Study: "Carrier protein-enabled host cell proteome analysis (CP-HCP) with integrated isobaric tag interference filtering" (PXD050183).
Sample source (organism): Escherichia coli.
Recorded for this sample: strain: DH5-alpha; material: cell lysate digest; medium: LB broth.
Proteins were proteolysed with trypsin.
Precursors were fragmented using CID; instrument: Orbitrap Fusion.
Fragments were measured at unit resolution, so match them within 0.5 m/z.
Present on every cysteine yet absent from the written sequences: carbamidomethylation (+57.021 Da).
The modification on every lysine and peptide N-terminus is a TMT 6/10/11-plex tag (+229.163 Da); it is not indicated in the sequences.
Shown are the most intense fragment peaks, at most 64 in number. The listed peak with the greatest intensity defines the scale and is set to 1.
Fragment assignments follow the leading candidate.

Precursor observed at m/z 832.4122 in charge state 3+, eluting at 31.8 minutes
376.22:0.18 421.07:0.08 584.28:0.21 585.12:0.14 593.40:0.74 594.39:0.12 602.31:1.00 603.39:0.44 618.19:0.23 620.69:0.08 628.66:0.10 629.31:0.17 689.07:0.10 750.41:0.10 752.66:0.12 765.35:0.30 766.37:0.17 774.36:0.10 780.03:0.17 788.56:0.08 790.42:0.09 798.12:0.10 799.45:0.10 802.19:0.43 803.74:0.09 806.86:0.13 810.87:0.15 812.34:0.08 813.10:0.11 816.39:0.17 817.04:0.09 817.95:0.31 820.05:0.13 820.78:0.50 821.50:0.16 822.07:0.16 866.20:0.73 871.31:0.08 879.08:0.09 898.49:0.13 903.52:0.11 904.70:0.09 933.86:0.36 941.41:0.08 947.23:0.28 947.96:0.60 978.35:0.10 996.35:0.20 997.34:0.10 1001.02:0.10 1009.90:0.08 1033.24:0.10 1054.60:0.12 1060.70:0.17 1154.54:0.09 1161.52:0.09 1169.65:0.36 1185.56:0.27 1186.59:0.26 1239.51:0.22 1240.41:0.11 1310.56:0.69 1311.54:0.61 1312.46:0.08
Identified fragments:
376.22  y1 +K
602.31  y3 +PE
765.35  y4 +Y
1185.56  y8
593.40  y8++
629.31  y9++ +A
750.41  y11++ +GW
1054.60  y17++
1239.51  b10
1310.56  b11 +A
866.20  b15++
1060.70  b18++ +YPE
584.28  y3-H2O
978.35  b8-H2O
996.35  b8 or b17++
603.39  y3 isotope
766.37  y4 isotope
1186.59  y8 isotope
1240.41  b10 isotope
1311.54  b11 isotope
Interpretation: TGMGGFSEGWAPGEHYPEK [90%]
Chemical formula: C107[13C]8H165N25[15N]2O33S
Share of listed intensity explained: 49%
Protein match: Glucans biosynthesis protein D (mdoD, P40120)
Taxon: Escherichia coli
Measured neutral mass: 2494.215 Da
Order not shown by the fragments: T1-G2, M3-E8, G9-W10, P12-H15, P17-E18